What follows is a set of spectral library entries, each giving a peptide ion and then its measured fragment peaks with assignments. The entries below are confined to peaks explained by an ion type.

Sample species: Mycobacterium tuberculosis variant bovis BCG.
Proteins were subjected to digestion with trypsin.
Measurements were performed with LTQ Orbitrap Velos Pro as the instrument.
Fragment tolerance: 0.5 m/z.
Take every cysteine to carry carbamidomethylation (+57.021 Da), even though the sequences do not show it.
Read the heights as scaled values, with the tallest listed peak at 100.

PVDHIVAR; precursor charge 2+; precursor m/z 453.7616
* '169.09': 28 (a2+)
* '175.13': 7 (y1+)
* '197.08': 14 (b2+)
* '229.09': 8 (y2-NH3+)
* '246.12': 8 (y2+)
* '298.28': 9 (y5++)
* '312.16': 26 (b3+)
* '345.22': 31 (y3+)
* '355.83': 39 (y6++)
* '405.32': 26 (y7++)
* '421.25': 11 (a4+)
* '431.27': 17 (b4-H2O+)
* '432.18': 4 (b4-H2O+ iso1)
* '444.47': 68 (p-H2O++)
* '458.27': 13 (y4+)
* '459.32': 2 (y4+ iso1)
* '562.28': 15 (b5+)
* '563.37': 6 (b5+ iso1)
* '595.33': 46 (y5+)
* '596.36': 13 (y5+ iso1)
* '661.34': 7 (b6+)
* '662.38': 3 (b6+ iso1)
* '692.32': 3 (y6-H2O+)
* '710.37': 100 (y6+)
* '711.39': 30 (y6+ iso1)
* '732.41': 6 (b7+)
* '733.37': 2 (b7+ iso1)
* '809.45': 12 (y7+)
* '810.57': 3 (y7+ iso1)
Reliability: 0.99